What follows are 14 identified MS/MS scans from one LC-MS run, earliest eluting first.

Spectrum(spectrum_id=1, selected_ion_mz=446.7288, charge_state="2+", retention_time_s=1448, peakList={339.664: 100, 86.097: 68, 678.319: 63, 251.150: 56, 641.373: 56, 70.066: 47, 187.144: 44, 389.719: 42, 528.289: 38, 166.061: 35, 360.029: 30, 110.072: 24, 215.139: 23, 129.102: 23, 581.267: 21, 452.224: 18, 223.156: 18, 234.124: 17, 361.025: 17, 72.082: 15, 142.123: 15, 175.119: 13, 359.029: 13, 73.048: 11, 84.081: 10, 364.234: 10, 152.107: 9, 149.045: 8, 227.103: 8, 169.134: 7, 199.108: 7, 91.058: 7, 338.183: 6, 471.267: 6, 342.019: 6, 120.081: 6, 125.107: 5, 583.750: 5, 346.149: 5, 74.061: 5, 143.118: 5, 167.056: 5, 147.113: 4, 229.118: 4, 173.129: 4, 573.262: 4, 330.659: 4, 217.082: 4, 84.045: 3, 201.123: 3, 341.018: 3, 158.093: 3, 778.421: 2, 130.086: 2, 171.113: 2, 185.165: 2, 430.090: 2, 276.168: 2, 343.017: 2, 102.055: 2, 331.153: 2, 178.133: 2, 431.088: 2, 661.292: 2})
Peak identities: {"immonium P": 70.066, "immonium T": 74.061, "immonium E-18": 84.045, "immonium L/I": 86.097, "immonium E": 102.055, "y1-17": 158.093, "int(TP-28)": 171.113, "y1": 175.119, "a2": 187.144, "int(TP)": 199.108, "b2": 215.139, "int(PE)": 227.103, "y5-18^2+": 330.659, "y5-17^2+": 331.153, "y2": 338.183, "y5^2+": 339.664, "y3": 452.224, "y4": 581.267, "y5-17": 661.292, "y5": 678.319}
Shortlist:
- LTPENYR - 98%
Elemental formula: C39H61N11O13 | Calculated mass: 891.4450 Da | Mass error: -2.2 ppm | Share of listed intensity explained: 45% | Bond coverage: 5 of 6 | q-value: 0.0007 | Observed mass: 891.443 Da

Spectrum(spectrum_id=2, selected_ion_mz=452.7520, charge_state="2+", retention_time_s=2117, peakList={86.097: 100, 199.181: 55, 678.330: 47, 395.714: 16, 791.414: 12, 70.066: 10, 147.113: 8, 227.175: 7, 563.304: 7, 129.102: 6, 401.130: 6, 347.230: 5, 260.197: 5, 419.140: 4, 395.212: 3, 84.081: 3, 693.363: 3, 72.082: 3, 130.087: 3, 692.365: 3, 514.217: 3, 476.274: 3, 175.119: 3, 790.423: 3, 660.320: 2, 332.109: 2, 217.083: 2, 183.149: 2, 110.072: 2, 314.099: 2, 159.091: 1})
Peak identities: {"immonium K-17": 84.081, "immonium L/I": 86.097, "y1-18": 129.102, "y1-17": 130.087, "y1": 147.113, "a2": 199.181, "int(SE)": 217.083, "b2": 227.175, "y2": 260.197, "int(DSE-18)": 314.099, "int(DSE)": 332.109, "y3": 347.230, "int(DSES)": 419.140, "y4": 476.274, "y5": 563.304, "y6-18": 660.320, "y6": 678.330, "y7": 791.414}
Shortlist:
- LIDSESLK - 99%
Elemental formula: C39H69N9O15 | Calculated mass: 903.4913 Da | Mass error: -2.1 ppm | Share of listed intensity explained: 83% | Bond coverage: 7 of 7 | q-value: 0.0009 | Observed mass: 903.489 Da

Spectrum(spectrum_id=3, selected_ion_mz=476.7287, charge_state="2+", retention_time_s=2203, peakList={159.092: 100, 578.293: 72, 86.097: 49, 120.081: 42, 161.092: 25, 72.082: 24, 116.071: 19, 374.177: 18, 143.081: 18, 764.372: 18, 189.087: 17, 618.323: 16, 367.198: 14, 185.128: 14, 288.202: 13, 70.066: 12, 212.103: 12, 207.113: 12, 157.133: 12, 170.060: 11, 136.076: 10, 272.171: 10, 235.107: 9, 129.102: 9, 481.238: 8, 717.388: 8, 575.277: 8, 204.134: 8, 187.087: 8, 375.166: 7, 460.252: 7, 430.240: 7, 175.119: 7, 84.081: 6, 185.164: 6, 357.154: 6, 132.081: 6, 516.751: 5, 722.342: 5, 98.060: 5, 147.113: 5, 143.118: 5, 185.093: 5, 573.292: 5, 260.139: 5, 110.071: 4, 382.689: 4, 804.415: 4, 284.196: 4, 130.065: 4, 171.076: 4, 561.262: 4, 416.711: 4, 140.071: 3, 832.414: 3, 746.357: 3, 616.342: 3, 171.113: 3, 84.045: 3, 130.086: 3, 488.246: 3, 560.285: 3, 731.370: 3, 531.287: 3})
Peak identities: {"immonium P": 70.066, "immonium K-17": 84.081, "y1-18": 129.102, "y1-17": 130.086, "immonium Y": 136.076, "y1": 147.113, "immonium W": 159.092, "a2": 161.092, "b2-18": 171.076, "b2": 189.087, "y2": 204.134, "int(PN)": 212.103, "b3-18": 357.154, "y3": 367.198, "y6-17^2+": 374.177, "b3": 375.166, "y6^2+": 382.689, "y4": 481.238, "y5-17": 561.262, "y5": 578.293, "y6": 764.372}
Shortlist:
- STWPNYGK - 99%
Elemental formula: C44H61N11O13 | Calculated mass: 951.4450 Da | Mass error: -2.3 ppm | Share of listed intensity explained: 48% | Bond coverage: 6 of 7 | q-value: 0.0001 | Observed mass: 951.443 Da
Further peaks fit a co-eluting peptide: IAVLAETDKSEPR (3+), giving y1 175.119, b2 185.128, y2 272.171, b3 284.196, y4 488.246, y5 616.342, y6 731.370, y7 832.414

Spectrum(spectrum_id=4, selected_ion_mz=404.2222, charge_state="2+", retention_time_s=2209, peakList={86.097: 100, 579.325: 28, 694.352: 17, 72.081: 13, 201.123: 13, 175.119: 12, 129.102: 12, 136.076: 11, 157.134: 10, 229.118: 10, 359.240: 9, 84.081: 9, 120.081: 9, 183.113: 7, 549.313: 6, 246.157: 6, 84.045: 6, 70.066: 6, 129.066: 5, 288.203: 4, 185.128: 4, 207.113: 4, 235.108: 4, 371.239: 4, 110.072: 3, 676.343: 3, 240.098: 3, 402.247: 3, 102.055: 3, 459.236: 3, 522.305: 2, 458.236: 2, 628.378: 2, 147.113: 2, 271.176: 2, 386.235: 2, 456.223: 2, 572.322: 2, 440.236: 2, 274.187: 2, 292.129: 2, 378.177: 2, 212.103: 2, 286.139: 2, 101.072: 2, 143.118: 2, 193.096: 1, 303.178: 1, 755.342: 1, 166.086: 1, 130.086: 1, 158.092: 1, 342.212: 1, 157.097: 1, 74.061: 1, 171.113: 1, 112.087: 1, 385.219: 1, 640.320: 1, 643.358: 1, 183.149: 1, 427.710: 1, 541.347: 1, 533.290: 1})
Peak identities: {"immonium L/I": 86.097, "immonium R-17": 112.087, "immonium Y": 136.076, "int(AI-28)": 157.134, "y1-17": 158.092, "y1": 175.119, "int(AI)": 185.128, "a2": 201.123, "int(YA-28)": 207.113, "b2": 229.118, "int(YA)": 235.108, "y2-17": 271.176, "b3": 286.139, "y2": 288.203, "int(GYA)": 292.129, "y3-17": 342.212, "y3": 359.240, "y4": 522.305, "y5": 579.325, "y6-18": 676.343, "y6": 694.352}
Shortlist:
- LDGYAIR - 99%
Elemental formula: C36H58N10O11 | Calculated mass: 806.4287 Da | Mass error: +1.5 ppm | Share of listed intensity explained: 64% | Bond coverage: 6 of 6 | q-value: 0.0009 | Observed mass: 806.430 Da

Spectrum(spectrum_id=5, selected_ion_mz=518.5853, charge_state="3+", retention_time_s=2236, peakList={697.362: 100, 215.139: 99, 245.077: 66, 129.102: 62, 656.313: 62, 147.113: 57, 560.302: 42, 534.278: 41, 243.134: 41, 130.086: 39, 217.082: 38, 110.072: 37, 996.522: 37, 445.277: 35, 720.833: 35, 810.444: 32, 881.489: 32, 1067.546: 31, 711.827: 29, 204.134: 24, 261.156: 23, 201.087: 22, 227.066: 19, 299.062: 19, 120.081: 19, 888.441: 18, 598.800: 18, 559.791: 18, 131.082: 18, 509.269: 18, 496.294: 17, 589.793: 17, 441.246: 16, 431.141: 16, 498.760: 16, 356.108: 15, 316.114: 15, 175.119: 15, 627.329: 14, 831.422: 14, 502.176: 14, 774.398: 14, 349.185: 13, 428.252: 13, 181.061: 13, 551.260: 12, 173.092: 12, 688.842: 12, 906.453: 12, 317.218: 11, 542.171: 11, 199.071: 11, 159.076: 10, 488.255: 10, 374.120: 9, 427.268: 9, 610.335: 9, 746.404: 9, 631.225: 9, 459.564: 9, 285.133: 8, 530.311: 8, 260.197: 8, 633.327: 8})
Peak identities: {"immonium H": 110.072, "y1-18": 129.102, "y1-17": 130.086, "y1": 147.113, "int(EA-28)": 173.092, "int(EA)": 201.087, "a2": 215.139, "int(ED-28)": 217.082, "int(ED-18)": 227.066, "b2": 243.134, "int(ED)": 245.077, "y2": 260.197, "int(DEA)": 316.114, "y3": 317.218, "y6^2+": 349.185, "int(EDE-18)": 356.108, "int(EDE)": 374.120, "y4-18": 427.268, "y4-17": 428.252, "int(DEAD)": 431.141, "y8^2+": 441.246, "y4": 445.277, "y9^2+": 498.760, "y10^2+": 534.278, "y5": 560.302, "y11-18^2+": 589.793, "y11^2+": 598.800, "y12^2+": 656.313, "y6": 697.362, "y13-18^2+": 711.827, "y13^2+": 720.833, "y7": 810.444, "y8": 881.489, "y10": 1067.546}
Shortlist:
- IEDEADAIHDQGLK - 85%
- IEDEADALHDQGLK - 15%
Leucine and isoleucine cannot be told apart here.
Elemental formula: C65H104N18O26 | Calculated mass: 1552.7369 Da | Mass error: -1.8 ppm | Share of listed intensity explained: 72% | Bond coverage: 13 of 13 | Observed mass: 1552.734 Da
Further peaks fit a co-eluting peptide: RPIEMFGGK (2+), giving y2 204.134, y3 261.156, b5 627.329, b6 774.398, b7 831.422, b8 888.441

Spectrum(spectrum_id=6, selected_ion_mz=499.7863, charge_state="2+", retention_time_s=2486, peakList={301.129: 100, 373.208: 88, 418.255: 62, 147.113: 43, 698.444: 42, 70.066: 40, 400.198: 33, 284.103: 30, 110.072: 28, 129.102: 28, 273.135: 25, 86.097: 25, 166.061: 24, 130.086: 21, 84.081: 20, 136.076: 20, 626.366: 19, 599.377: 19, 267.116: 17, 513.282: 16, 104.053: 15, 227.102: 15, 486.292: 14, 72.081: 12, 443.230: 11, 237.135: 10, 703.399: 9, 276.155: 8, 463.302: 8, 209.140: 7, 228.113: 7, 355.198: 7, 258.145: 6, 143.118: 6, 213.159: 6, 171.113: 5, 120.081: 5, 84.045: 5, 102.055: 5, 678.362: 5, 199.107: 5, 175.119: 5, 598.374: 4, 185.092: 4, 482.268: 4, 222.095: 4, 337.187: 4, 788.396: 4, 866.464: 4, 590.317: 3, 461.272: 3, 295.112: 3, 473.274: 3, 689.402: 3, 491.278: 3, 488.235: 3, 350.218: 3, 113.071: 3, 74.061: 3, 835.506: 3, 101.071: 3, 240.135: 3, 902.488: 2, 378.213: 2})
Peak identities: {"immonium P": 70.066, "immonium V": 72.081, "immonium E-18": 84.045, "immonium K-17": 84.081, "immonium L/I": 86.097, "immonium E": 102.055, "immonium H": 110.072, "y1-18": 129.102, "y1-17": 130.086, "immonium Y": 136.076, "y1": 147.113, "int(PE-28)": 199.107, "int(HV-28)": 209.140, "int(VL)": 213.159, "int(PE)": 227.102, "int(HV)": 237.135, "y2-18": 258.145, "a2": 273.135, "y2": 276.155, "b2": 301.129, "int(HVL)": 350.218, "y3-18": 355.198, "y3": 373.208, "b3": 400.198, "y7^2+": 418.255, "int(HVLL)": 463.302, "y4": 486.292, "p-17^2+": 491.278, "b4": 513.282, "a5": 598.374, "y5": 599.377, "b5": 626.366, "y6": 698.444, "y7": 835.506}
Shortlist:
- YHVLLPEK - 99%
Elemental formula: C48H75N11O12 | Calculated mass: 997.5597 Da | Mass error: -1.6 ppm | Share of listed intensity explained: 79% | Bond coverage: 7 of 7 | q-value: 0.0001 | Observed mass: 997.558 Da

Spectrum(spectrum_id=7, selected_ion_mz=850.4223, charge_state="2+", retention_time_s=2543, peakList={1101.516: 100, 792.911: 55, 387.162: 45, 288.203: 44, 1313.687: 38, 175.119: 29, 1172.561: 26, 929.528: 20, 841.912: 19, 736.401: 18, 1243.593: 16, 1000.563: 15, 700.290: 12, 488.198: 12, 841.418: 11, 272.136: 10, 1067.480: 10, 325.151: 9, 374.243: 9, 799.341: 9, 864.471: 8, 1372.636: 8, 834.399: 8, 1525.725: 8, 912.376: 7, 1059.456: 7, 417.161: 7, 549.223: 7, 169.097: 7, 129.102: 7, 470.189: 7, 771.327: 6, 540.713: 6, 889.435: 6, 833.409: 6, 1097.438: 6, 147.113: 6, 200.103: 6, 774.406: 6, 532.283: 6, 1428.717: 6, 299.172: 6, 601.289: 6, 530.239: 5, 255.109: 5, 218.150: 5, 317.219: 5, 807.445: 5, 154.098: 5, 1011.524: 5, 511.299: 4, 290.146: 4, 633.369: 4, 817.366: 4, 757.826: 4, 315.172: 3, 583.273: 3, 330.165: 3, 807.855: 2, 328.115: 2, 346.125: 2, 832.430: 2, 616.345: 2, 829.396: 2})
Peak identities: {"int(AP)": 169.097, "y1": 175.119, "int(AGA)": 200.103, "b2-17": 255.109, "b2": 272.136, "b3": 387.162, "y5-17": 616.345, "y5": 633.369, "b6": 700.290, "b7": 771.327, "y15^2+": 792.911, "p-18^2+": 841.418, "p-17^2+": 841.912, "y9": 929.528, "y10": 1000.563, "b11": 1067.480, "y13": 1313.687, "y14": 1428.717, "b15": 1525.725}
Shortlist:
- DRDPSEAPAGAPYVVR - 90%
Elemental formula: C73H114N22O25 | Calculated mass: 1698.8325 Da | Mass error: -1.5 ppm | Share of listed intensity explained: 42% | Bond coverage: 7 of 15 | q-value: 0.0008 | Observed mass: 1698.830 Da

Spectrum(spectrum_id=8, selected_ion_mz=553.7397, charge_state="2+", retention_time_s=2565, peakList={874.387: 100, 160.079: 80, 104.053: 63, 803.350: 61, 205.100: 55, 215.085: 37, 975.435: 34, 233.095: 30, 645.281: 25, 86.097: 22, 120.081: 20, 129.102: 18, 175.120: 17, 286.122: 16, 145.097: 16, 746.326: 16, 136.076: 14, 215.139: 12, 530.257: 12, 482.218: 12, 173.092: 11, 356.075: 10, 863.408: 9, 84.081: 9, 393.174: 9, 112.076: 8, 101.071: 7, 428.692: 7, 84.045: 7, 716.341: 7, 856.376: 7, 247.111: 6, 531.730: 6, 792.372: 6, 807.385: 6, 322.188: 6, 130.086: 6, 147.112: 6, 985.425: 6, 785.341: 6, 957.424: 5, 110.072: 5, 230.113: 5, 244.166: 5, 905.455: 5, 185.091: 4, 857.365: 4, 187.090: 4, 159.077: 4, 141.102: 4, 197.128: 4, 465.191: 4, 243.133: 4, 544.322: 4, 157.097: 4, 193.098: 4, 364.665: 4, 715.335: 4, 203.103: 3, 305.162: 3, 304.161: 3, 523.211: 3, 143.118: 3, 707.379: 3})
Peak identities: {"immonium M": 104.053, "immonium F": 120.081, "immonium Y": 136.076, "int(TA-28)": 145.097, "int(GT)": 159.077, "int(TA)": 173.092, "y1": 175.120, "a2": 205.100, "b2-18": 215.085, "int(TAG)": 230.113, "b2": 233.095, "b3-18": 286.122, "y2-17": 305.162, "y2": 322.188, "y5-18^2+": 364.665, "y6-18^2+": 393.174, "y7-18^2+": 428.692, "y3-17": 465.191, "y3": 482.218, "y4": 645.281, "y5": 746.326, "y6-18": 785.341, "y6": 803.350, "y7-18": 856.376, "y7-17": 857.365, "y7": 874.387, "y8-18": 957.424, "y8": 975.435}
Shortlist:
- MTAGTYC[Carbamidomethyl]FR - 99%
Elemental formula: C47H71N13O14S2 | Calculated mass: 1105.4685 Da | Mass error: -3.3 ppm | Share of listed intensity explained: 66% | Bond coverage: 8 of 8 | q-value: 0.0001 | Observed mass: 1105.465 Da

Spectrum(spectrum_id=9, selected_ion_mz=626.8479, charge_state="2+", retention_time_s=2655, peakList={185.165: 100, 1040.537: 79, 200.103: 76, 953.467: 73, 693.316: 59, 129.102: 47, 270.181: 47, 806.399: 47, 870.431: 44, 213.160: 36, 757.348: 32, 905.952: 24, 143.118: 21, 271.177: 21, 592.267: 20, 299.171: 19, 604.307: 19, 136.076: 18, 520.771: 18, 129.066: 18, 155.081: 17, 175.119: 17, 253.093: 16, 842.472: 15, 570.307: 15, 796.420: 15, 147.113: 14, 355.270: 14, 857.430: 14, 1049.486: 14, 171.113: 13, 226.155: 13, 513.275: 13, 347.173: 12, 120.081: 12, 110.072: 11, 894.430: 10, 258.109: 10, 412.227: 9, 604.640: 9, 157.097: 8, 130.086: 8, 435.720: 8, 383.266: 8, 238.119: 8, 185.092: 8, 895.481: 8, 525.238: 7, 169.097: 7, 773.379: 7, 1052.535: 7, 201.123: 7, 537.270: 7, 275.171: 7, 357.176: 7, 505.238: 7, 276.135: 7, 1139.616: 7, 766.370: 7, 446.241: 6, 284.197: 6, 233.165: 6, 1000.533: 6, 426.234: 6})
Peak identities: {"immonium H": 110.072, "y1-18": 129.102, "y1-17": 130.086, "y1": 147.113, "a2": 185.165, "b2": 213.160, "b3": 270.181, "y2": 275.171, "int(GLL)": 284.197, "a4": 355.270, "b4": 383.266, "y3": 412.227, "y7^2+": 435.720, "y4": 513.275, "y9^2+": 520.771, "y10^2+": 570.307, "y6": 757.348, "y7": 870.431, "y9": 1040.537}
Shortlist:
- IVGLLEDTHQK - 99%
Elemental formula: C55H93N15O18 | Calculated mass: 1251.6823 Da | Mass error: -0.8 ppm | Share of listed intensity explained: 41% | Bond coverage: 9 of 10 | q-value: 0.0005 | Observed mass: 1251.681 Da

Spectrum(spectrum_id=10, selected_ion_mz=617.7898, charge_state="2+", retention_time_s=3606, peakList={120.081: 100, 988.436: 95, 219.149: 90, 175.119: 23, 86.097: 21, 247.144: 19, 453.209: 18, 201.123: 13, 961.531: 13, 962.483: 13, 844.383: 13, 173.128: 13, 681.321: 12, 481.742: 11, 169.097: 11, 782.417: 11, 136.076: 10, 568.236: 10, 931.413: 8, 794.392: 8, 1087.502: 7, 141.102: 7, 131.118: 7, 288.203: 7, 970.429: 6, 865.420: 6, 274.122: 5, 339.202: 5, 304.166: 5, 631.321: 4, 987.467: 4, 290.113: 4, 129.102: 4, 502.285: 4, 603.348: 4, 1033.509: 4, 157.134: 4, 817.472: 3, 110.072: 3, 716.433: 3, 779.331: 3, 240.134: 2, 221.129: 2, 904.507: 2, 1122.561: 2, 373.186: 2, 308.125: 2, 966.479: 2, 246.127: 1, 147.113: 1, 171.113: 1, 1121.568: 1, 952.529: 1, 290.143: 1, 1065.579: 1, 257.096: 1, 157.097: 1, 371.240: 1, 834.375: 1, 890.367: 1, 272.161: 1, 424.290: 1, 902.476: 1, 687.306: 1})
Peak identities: {"immonium L/I": 86.097, "immonium F": 120.081, "int(VG-28)": 129.102, "immonium Y": 136.076, "int(VG)": 157.097, "y1": 175.119, "a2": 219.149, "b2": 247.144, "int(GSY-18)": 290.113, "y2": 290.143, "b3": 304.166, "int(GSY)": 308.125, "b4-18": 373.186, "y3": 453.209, "y4": 568.236, "y5": 681.321, "y6": 844.383, "y7": 931.413, "y8-18": 970.429, "y8": 988.436, "y9": 1087.502}
Shortlist:
- FVGSYLDYDR - 99%
Elemental formula: C57H79N13O18 | Calculated mass: 1233.5666 Da | Mass error: -1.3 ppm | Share of listed intensity explained: 70% | Bond coverage: 9 of 9 | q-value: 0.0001 | Observed mass: 1233.565 Da

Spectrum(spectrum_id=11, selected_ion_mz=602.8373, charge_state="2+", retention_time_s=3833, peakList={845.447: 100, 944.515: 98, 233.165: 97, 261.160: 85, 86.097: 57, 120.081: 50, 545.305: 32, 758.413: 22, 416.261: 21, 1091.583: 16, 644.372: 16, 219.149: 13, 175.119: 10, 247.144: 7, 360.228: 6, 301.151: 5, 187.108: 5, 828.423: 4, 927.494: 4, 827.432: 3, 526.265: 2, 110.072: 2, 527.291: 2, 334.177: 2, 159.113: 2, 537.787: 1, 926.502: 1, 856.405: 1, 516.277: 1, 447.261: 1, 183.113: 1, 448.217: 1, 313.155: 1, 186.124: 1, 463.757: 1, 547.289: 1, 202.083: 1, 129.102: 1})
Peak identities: {"immonium L/I": 86.097, "immonium F": 120.081, "int(VS-28)": 159.113, "y1": 175.119, "int(VS)": 187.108, "int(SN)": 202.083, "int(FV-28)": 219.149, "a2": 233.165, "int(FV)": 247.144, "b2": 261.160, "int(VSN)": 301.151, "int(FVS)": 334.177, "b3": 360.228, "y4": 416.261, "b4": 447.261, "int(FVSN)": 448.217, "y9-18^2+": 463.757, "y5-18": 527.291, "y10-17^2+": 537.787, "y5": 545.305, "y6": 644.372, "y7": 758.413, "y8-18": 827.432, "b8-18": 828.423, "y8": 845.447, "y9-18": 926.502, "y9-17": 927.494, "y9": 944.515, "y10": 1091.583}
Shortlist:
- IFVSNVEGAIR - 99%
Elemental formula: C54H89N15O16 | Calculated mass: 1203.6612 Da | Mass error: -0.9 ppm | Share of listed intensity explained: 98% | Bond coverage: 8 of 10 | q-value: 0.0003 | Observed mass: 1203.660 Da

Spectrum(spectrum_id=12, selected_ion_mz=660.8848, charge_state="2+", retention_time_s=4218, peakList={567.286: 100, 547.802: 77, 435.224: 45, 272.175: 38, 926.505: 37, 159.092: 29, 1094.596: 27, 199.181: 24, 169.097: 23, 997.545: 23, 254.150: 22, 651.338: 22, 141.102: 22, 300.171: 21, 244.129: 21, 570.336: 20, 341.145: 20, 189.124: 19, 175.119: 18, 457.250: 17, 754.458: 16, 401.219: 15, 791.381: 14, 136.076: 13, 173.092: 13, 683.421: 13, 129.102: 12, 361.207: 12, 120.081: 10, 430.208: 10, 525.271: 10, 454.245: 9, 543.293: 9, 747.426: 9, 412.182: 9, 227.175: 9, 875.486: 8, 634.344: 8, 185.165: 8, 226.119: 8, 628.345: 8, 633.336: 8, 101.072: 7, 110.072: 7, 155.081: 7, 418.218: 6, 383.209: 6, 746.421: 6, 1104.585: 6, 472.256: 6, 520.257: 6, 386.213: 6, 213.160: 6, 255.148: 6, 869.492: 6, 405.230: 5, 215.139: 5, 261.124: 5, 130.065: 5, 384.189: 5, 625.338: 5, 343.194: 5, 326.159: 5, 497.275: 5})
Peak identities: {"y1": 175.119, "a2": 199.181, "int(PAG)": 226.119, "b2": 227.175, "y2-17": 255.148, "y2": 272.175, "int(PAGD)": 341.145, "y3": 386.213, "int(PAGDA)": 412.182, "y4": 457.250, "int(PAGDAL)": 525.271, "y11^2+": 547.802, "y5": 570.336, "y6": 683.421, "y7": 754.458, "y8": 869.492, "y9": 926.505, "y10": 997.545, "y11": 1094.596}
Shortlist:
- LLPAGDALLANPR - 99%
Elemental formula: C59H101N17O17 | Calculated mass: 1319.7561 Da | Mass error: -0.8 ppm | Share of listed intensity explained: 39% | Bond coverage: 11 of 12 | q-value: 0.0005 | Observed mass: 1319.755 Da

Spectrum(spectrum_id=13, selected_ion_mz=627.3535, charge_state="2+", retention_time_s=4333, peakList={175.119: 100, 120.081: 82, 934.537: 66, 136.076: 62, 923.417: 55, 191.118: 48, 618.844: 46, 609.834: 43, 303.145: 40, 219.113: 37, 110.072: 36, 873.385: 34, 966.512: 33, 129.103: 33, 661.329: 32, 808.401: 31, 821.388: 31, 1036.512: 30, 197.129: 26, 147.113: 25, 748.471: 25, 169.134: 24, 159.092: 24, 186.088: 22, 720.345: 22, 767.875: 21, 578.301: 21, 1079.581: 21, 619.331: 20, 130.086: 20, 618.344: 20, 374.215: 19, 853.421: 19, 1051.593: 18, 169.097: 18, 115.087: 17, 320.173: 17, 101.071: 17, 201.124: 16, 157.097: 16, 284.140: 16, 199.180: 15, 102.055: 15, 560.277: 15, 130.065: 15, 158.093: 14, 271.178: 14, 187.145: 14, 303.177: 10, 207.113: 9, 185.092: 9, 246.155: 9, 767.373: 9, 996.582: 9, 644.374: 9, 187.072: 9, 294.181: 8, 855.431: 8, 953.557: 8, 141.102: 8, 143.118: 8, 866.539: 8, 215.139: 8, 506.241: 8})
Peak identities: {"immonium E": 102.055, "immonium F": 120.081, "immonium Y": 136.076, "y1-17": 158.093, "y1": 175.119, "y2-17": 271.178, "b2-17": 303.145, "b2": 320.173, "b4": 506.241, "p-18^2+": 618.344, "p-17^2+": 618.844, "y6": 748.471, "b7": 853.421, "y8": 934.537, "b8": 966.512, "a9": 1051.593, "b9": 1079.581}
Shortlist:
- YRGEFLSLIR - 98%
Elemental formula: C58H92N16O15 | Calculated mass: 1252.6928 Da | Mass error: -0.3 ppm | Share of listed intensity explained: 39% | Bond coverage: 5 of 9 | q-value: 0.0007 | Observed mass: 1252.692 Da

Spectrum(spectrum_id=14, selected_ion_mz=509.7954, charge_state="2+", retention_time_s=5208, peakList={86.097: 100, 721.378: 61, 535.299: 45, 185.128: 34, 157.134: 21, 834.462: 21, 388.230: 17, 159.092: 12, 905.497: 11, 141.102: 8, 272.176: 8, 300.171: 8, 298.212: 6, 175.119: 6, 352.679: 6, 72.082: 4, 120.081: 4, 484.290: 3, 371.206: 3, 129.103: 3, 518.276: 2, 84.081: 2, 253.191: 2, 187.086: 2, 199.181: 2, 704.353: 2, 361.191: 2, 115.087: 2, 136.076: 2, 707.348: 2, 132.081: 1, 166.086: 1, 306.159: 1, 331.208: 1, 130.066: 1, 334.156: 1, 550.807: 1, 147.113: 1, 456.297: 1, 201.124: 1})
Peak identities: {"immonium V": 72.082, "immonium L/I": 86.097, "immonium F": 120.081, "a2": 157.134, "immonium W": 159.092, "y1": 175.119, "b2": 185.128, "int(IW-28)": 272.176, "b3": 298.212, "int(IW)": 300.171, "int(WF-28)": 306.159, "y3": 331.208, "int(WF)": 334.156, "y6-17^2+": 352.679, "y6^2+": 361.191, "y4-17": 371.206, "y4": 388.230, "a4": 456.297, "b4": 484.290, "y5-17": 518.276, "y5": 535.299, "y6-17": 704.353, "y6": 721.378, "y7": 834.462, "y8": 905.497}
Shortlist:
- LAIWFGGVR - 99%
Elemental formula: C50H75N13O10 | Calculated mass: 1017.5760 Da | Mass error: +0.3 ppm | Share of listed intensity explained: 92% | Bond coverage: 7 of 8 | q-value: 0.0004 | Observed mass: 1017.576 Da

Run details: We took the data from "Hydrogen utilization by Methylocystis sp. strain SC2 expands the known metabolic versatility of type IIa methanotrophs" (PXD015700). Sampled organism(s): Methylocystis hydrogenophila. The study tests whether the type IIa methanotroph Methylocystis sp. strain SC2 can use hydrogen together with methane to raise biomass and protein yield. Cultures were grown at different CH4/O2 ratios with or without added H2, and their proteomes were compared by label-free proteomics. Sample conditions: strain: SC2; material: cells. Protein digestion was performed with trypsin. Which instrument? Q Exactive.